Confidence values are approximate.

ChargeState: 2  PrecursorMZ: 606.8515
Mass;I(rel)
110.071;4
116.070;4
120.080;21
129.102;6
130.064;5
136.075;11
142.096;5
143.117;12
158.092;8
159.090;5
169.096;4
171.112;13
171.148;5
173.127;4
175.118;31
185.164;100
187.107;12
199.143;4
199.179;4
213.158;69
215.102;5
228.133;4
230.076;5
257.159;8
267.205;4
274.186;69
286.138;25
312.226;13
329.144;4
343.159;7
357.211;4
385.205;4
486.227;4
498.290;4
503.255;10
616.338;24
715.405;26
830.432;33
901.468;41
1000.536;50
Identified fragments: {"int. VA-CO": 143.12, "y1-NH3": 158.09, "int. VA": 171.11, "int. VV-CO": 171.15, "y1": 175.12, "a2": 185.16, "int. DV-CO": 187.11, "int. VV": 199.14, "b2": 213.16, "int. DV": 215.10, "int. LN": 228.13, "int. ND": 230.08, "y2-NH3": 257.16, "y2": 274.19, "int. VAD": 286.14, "b3": 312.23, "int. NDV": 329.14, "int. LND": 343.16, "int. VVAD": 385.21, "y4-NH3": 486.23, "b5": 498.29, "y4": 503.26, "y5": 616.34, "y6": 715.41, "y7": 830.43, "y8": 901.47, "y9": 1000.54}
Top hit: LVVADVLNDVR (almost certain, 99%)
Theoretical neutral mass: 1211.6874 Da; Intensity explained: 88%; Cleavages seen: 8 of 10; Protein: Bm11028 (Bm11028, A0A0H5SR87); Location: 371-381; Protein's organism: Brugia malayi; Observed mass: 1211.688 Da; Residues whose order the peaks leave open: L1-V2, N8-D9

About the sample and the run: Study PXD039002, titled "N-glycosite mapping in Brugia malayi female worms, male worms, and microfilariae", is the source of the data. The analysed material came from Brugia malayi. Proteolysis was carried out with trypsin. The measurements used Q Exactive as the mass spectrometer and HCD for fragmentation.